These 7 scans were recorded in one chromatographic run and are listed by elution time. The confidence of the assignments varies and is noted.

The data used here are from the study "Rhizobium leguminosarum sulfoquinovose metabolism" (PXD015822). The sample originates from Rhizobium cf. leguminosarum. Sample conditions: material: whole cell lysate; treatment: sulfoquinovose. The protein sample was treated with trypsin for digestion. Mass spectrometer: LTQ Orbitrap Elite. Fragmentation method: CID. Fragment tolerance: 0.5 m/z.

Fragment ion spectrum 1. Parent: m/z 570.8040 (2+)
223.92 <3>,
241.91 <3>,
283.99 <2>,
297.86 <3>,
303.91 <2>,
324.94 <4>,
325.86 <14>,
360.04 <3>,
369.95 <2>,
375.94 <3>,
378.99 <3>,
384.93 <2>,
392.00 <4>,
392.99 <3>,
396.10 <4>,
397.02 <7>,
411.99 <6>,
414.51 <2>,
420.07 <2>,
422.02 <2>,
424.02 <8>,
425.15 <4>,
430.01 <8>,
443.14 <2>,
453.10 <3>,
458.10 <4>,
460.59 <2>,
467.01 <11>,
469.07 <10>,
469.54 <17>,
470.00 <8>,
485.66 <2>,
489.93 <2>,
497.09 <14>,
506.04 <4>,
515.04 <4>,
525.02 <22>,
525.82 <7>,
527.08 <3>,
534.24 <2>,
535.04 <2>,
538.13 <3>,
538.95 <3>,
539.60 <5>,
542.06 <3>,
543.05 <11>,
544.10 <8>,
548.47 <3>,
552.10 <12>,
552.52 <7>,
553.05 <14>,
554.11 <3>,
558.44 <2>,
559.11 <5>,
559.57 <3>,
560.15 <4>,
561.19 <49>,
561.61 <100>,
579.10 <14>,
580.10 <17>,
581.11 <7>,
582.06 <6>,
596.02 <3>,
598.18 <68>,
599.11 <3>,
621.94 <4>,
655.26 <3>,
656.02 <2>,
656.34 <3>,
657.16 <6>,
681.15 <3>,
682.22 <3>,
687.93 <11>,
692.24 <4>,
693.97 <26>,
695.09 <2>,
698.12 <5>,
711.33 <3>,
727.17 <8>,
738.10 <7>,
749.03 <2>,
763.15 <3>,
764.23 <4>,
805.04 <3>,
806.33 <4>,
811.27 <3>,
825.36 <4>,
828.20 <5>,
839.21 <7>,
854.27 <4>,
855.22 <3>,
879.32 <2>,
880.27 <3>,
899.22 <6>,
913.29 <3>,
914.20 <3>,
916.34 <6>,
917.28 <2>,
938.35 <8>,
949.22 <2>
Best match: QLATFIYER (confidence 45%)
Observed mass: 1139.593 Da
Explained peaks: 303.91 = y(2); 467.01 = y(3); 580.10 = y(4); 727.17 = y(5); 241.91 = b(2); 561.19 = b(5); 811.27 = y(6)-17; 223.92 = b(2)-18; 396.10 = b(4)-18; 397.02 = b(4)-17; 543.05 = b(5)-18; 657.16 = b(6)-17; 561.61 = p-18^2+; 581.11 = y(4) isotope

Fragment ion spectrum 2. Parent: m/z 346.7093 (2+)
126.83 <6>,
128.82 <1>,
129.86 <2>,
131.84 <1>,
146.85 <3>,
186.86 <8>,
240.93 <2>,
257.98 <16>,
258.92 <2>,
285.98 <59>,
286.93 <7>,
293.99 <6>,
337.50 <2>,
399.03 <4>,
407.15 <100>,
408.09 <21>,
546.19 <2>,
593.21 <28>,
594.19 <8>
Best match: no reliable match
Observed mass: 691.404 Da

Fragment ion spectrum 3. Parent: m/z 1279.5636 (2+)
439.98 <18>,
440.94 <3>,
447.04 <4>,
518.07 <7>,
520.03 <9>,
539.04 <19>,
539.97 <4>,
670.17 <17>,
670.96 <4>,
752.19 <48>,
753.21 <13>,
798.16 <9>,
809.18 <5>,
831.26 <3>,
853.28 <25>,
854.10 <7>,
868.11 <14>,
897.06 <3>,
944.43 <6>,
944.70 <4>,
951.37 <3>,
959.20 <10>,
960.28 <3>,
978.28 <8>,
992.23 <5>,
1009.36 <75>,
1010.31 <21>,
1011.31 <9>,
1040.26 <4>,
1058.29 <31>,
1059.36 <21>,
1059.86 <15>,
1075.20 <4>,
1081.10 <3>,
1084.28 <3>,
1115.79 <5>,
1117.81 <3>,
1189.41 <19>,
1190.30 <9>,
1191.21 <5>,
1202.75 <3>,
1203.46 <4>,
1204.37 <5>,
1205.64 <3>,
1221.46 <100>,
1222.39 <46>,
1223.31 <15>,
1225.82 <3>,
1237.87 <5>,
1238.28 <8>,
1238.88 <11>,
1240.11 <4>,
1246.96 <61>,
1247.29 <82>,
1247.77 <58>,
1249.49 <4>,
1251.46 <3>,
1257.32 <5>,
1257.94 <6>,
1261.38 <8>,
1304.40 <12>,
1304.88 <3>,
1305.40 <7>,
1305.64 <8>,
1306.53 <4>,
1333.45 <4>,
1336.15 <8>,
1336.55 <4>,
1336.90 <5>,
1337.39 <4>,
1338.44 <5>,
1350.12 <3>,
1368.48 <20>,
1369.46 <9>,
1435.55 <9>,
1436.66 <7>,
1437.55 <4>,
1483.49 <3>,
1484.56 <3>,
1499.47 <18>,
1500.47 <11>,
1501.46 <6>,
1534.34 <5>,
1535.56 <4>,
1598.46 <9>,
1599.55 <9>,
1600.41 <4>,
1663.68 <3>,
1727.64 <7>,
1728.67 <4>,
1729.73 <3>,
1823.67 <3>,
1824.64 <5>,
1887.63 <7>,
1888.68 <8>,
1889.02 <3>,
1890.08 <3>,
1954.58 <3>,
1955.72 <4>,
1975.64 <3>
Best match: no reliable match
Observed mass: 2557.113 Da

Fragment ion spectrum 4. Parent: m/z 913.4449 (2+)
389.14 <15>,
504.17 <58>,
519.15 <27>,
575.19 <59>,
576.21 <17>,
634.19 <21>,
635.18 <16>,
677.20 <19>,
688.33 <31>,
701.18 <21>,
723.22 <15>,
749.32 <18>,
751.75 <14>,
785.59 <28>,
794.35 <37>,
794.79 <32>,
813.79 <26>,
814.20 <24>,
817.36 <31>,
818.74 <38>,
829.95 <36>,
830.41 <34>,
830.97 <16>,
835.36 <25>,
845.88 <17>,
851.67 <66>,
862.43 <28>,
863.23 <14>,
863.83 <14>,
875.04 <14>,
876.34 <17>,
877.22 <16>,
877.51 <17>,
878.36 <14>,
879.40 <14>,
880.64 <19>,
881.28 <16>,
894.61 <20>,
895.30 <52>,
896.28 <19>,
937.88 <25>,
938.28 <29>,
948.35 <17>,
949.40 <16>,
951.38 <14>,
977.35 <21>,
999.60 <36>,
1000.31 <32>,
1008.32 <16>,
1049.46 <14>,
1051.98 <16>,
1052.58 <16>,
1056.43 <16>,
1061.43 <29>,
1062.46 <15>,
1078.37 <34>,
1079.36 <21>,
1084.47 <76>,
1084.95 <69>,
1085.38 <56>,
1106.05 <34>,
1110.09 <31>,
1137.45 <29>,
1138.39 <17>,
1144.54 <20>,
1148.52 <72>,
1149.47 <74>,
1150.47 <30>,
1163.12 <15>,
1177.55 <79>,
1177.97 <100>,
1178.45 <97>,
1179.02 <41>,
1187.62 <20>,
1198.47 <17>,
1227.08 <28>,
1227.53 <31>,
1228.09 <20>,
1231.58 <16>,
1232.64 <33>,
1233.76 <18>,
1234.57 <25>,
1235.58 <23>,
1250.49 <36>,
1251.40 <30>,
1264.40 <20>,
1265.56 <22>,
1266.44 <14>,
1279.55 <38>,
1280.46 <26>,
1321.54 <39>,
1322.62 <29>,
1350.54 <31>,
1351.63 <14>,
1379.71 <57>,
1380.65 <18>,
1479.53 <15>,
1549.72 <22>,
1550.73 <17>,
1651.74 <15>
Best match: unassigned
Observed mass: 1824.875 Da

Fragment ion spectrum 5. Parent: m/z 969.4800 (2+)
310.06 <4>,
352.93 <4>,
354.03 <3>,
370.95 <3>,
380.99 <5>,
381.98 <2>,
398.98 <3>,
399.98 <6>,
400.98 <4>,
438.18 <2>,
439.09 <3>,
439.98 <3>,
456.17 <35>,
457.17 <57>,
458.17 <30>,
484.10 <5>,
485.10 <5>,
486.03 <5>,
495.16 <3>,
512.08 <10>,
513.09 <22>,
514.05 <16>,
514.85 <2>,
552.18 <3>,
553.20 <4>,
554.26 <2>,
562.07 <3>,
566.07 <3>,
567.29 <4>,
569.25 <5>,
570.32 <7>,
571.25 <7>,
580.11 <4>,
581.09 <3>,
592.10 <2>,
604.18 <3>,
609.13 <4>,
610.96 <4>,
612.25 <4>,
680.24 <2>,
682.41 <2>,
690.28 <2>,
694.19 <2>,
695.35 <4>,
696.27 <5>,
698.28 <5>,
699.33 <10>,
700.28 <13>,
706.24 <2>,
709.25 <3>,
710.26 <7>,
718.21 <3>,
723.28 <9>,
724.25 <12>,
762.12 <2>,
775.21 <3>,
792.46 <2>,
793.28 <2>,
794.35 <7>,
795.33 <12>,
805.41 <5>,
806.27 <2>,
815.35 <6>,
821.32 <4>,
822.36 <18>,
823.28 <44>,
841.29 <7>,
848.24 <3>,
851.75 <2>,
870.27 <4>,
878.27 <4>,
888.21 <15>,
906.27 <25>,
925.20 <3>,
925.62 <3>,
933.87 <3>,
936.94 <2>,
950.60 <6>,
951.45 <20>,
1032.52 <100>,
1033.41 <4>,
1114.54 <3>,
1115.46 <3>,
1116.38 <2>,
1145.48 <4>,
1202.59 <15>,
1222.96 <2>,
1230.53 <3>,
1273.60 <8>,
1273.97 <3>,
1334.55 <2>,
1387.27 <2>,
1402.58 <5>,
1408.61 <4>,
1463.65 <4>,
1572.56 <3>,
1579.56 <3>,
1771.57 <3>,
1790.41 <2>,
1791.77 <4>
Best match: GDDTFEAGIPESFNVLVK (confidence 95%)
Mods: none
Precursor mass error: +1.9 ppm
Cleavages seen: 7 of 17
Observed mass: 1936.945 Da
Order taken from the database: G1-F5, P10-V15, L16-V17
Explained peaks: 1032.52 = y(9); 1145.48 = y(10); 1202.59 = y(11); 1273.60 = y(12); 1402.58 = y(13); 793.28 = b(8); 906.27 = b(9); 1579.56 = b(15); 1791.77 = b(17); 370.95 = b(4)-18; 718.21 = b(7)-18; 775.21 = b(8)-18; 888.21 = b(9)-18; 878.27 = a(9); 1033.41 = y(9) isotope

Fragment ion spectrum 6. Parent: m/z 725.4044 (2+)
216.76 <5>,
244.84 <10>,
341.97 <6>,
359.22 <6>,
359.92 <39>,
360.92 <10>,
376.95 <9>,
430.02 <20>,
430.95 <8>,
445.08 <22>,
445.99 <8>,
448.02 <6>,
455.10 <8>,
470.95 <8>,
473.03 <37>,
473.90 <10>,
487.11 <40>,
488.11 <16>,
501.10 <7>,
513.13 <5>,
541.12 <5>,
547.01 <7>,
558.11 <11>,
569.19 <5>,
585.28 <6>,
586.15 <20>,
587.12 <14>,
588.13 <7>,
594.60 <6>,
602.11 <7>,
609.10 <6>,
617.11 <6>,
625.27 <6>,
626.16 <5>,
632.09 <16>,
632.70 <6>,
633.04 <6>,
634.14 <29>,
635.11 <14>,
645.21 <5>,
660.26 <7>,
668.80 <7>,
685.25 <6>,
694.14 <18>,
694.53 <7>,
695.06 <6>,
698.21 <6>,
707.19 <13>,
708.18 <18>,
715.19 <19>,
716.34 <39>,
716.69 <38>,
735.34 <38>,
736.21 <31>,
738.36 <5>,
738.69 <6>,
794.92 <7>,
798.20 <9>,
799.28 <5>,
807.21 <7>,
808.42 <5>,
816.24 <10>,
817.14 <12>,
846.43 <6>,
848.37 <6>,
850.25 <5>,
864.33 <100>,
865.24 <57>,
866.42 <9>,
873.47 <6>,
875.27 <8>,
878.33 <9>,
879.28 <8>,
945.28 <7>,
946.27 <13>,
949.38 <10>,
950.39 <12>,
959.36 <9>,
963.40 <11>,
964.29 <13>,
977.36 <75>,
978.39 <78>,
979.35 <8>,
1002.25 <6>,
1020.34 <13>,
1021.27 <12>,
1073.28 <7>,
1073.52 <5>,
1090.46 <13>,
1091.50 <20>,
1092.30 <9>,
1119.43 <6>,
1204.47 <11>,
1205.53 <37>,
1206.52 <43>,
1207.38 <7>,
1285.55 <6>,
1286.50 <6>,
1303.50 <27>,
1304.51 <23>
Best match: no reliable match
Observed mass: 1448.794 Da

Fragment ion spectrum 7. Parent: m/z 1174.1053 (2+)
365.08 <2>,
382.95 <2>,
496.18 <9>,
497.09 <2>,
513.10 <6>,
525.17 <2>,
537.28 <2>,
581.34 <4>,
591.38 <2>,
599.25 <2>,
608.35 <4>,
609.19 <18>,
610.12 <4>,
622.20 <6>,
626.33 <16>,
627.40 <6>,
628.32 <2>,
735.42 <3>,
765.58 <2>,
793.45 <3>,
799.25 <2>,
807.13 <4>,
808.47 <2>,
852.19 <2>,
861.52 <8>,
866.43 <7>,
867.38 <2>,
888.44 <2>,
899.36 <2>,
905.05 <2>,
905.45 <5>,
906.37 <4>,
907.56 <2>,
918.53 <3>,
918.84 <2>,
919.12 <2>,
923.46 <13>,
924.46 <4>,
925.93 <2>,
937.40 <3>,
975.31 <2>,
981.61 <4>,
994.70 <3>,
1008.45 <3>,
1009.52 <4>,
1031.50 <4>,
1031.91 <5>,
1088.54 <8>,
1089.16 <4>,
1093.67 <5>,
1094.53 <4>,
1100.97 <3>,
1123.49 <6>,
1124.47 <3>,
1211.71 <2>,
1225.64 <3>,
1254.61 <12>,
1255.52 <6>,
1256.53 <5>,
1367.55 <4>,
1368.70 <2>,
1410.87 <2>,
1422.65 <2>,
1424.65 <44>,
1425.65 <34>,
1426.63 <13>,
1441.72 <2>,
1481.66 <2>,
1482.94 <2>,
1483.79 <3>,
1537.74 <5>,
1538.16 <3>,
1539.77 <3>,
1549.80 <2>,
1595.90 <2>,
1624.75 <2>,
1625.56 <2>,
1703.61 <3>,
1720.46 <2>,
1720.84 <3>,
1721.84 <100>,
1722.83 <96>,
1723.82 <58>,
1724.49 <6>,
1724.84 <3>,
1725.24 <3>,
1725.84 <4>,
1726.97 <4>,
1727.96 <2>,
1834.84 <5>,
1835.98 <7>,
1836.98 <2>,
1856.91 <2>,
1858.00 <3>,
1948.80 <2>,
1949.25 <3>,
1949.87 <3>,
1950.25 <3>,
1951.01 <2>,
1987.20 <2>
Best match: TAILNIPSIGIMDAAMIMEASGK (confidence 85%); else TAILNIPSIGIMDAAMIM[Oxidation]EAAGK (confidence 10%)
Mods: none
Precursor mass error: -1.6 ppm
Cleavages seen: 15 of 22
Observed mass: 2346.196 Da
Order taken from the database: T1-I3, L4-N5, E19-K23
Explained peaks (best match): 622.20 = y(6); 735.42 = y(7); 866.43 = y(8); 937.40 = y(9); 1008.45 = y(10); 1123.49 = y(11); 1254.61 = y(12); 1367.55 = y(13); 1424.65 = y(14); 1537.74 = y(15); 1624.75 = y(16); 1721.84 = y(17); 861.52 = y(17)^2+; 1834.84 = y(18); 1031.50 = y(20)^2+; 626.33 = b(6); 923.46 = b(9); 1093.67 = b(11); 1725.84 = b(17); 1856.91 = b(18); 496.18 = b(5)-17; 608.35 = b(6)-18; 609.19 = b(6)-17; 793.45 = b(8)-17; 905.45 = b(9)-18; 497.09 = b(5)-17 isotope; 610.12 = b(6)-17 isotope; 627.40 = b(6) isotope; 867.38 = y(8) isotope; 906.37 = b(9)-18 isotope; 924.46 = b(9) isotope; 1094.53 = b(11) isotope; 1124.47 = y(11) isotope; 1255.52 = y(12) isotope; 1368.70 = y(13) isotope; 1425.65 = y(14) isotope; 1625.56 = y(16) isotope; 1722.83 = y(17) isotope; 1726.97 = b(17) isotope; 1835.98 = y(18) isotope; 1858.00 = b(18) isotope